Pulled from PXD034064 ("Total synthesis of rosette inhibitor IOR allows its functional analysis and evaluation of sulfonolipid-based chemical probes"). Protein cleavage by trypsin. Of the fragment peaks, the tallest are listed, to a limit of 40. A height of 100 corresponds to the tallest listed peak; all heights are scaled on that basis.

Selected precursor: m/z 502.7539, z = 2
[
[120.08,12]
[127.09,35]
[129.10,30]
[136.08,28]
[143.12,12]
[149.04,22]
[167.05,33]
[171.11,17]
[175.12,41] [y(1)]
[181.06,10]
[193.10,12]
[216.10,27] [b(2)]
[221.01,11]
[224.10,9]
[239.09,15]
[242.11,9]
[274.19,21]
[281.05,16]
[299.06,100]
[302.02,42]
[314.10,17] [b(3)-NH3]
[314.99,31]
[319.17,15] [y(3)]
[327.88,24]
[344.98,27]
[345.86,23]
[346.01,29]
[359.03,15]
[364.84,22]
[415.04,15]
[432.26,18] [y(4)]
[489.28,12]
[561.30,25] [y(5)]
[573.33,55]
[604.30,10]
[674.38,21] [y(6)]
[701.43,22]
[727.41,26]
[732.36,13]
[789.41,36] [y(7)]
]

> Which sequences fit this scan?
  SQDIELSGR | 99%

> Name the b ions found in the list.
b2.

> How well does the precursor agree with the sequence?
The deviation from the calculated m/z of 502.7540 is -0.2 ppm.

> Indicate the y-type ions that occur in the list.
y1, y3, y4, y5, y6 and y7.

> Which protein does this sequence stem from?
THO complex subunit 1 (PTSG_04478, F2U8P0, Salpingoeca rosetta), residues 132 to 140.